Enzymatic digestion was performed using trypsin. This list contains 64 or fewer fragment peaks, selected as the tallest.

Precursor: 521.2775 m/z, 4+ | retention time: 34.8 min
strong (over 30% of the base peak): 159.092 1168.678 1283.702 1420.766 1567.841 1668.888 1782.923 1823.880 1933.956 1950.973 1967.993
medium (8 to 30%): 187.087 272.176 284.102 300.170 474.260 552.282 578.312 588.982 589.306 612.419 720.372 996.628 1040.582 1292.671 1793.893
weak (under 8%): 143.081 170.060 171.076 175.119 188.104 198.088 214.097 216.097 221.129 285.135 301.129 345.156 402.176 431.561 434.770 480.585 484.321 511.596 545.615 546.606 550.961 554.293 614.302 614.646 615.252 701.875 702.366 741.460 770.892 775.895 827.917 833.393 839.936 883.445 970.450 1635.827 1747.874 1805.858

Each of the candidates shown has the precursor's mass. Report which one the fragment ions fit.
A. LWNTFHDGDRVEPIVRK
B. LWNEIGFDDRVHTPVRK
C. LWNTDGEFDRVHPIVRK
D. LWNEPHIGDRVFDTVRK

Selected: A, LWNTFHDGDRVEPIVRK.

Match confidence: 98%
Marked peaks: {"1950.973": "y16-H2O", "1782.923": "y15", "1567.841": "y13", "1420.766": "y12", "1668.888": "y14", "1283.702": "y11", "1168.678": "y10", "159.092": "W immonium", "272.176": "a2", "612.419": "y5", "474.260": "y12^3", "996.628": "y8", "300.170": "b2", "216.097": "int NT", "301.129": "int WN", "188.104": "int NT-CO", "702.366": "y12-NH3^2", "883.445": "y15-NH3^2", "701.875": "y12-H2O^2", "285.135": "int FH", "402.176": "int WNT", "741.460": "y6", "198.088": "int NT-H2O"}